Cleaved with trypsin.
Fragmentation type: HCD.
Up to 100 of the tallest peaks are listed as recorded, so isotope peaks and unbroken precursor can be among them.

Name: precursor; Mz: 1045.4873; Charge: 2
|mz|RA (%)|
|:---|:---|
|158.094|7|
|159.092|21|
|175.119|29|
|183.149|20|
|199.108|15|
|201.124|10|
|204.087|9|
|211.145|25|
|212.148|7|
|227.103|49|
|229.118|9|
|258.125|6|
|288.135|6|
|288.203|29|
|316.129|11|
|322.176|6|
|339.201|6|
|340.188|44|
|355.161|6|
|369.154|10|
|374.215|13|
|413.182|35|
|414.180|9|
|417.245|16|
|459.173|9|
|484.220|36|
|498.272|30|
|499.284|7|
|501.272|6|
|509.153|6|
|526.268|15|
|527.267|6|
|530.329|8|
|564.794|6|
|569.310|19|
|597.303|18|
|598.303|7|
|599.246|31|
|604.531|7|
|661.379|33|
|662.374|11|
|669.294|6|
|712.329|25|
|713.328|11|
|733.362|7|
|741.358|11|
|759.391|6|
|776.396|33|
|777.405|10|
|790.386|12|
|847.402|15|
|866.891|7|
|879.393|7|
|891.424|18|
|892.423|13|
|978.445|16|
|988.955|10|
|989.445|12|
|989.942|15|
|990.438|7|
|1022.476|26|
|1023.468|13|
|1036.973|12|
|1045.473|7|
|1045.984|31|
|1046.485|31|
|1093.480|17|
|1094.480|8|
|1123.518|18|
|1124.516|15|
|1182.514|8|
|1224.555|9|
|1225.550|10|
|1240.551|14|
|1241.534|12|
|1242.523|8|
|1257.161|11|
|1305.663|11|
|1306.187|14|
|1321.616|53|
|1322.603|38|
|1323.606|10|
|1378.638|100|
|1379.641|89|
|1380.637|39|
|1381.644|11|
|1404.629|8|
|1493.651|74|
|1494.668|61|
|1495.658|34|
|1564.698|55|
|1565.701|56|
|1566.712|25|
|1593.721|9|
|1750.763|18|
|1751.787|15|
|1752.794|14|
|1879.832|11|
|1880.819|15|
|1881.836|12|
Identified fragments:
y1 +R: 175.12
y2 +L: 288.20
y3 +E: 417.25
y4 +I: 530.33
y5 +M: 661.38
y6 +D: 776.40
y7 +D: 891.42
y8 +M: 1022.48
y9 +T: 1123.52
y10 +T: 1224.56
y11 +P: 1321.62
y12 +G: 1378.64
y13 +D: 1493.65
y14 +A: 1564.70
y15 +W: 1750.76
y16 +E: 1879.83
y17^2+ +P: 988.96
b2 +LP: 211.15
b3 +E: 340.19
b4 +W: 526.27
b5 +A: 597.30
b6 +D: 712.33
y1-17: 158.09
y15-18^2+: 866.89
b3-18: 322.18
a2: 183.15
a4: 498.27
a5: 569.31
prec-17^2+: 1036.97
internal PT: 199.11
internal PE: 227.10
internal WA: 258.13
internal EW-28: 288.14
internal EW: 316.13
internal PEW: 413.18
internal PEWA: 484.22
internal PEWAD: 599.25
imm. W: 159.09
b2 13C: 212.15
b4 13C: 527.27
b5 13C: 598.30
b6 13C: 713.33
y6 13C: 777.41
y7 13C: 892.42
y9 13C: 1124.52
y10 13C: 1225.55
y12 13C: 1379.64
y12 13C2: 1380.64
y12 13C3: 1381.64
y14 13C: 1565.70
y14 13C2: 1566.71
Candidates:
1. LPEWADGPTTMDDMIELR (0.99)
Mods: none
Formula: C90H140N22O31S2
Calculated monoisotopic mass: 2088.9496 Da
Explained intensity: 67%
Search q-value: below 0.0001
Stretches of unproven order: none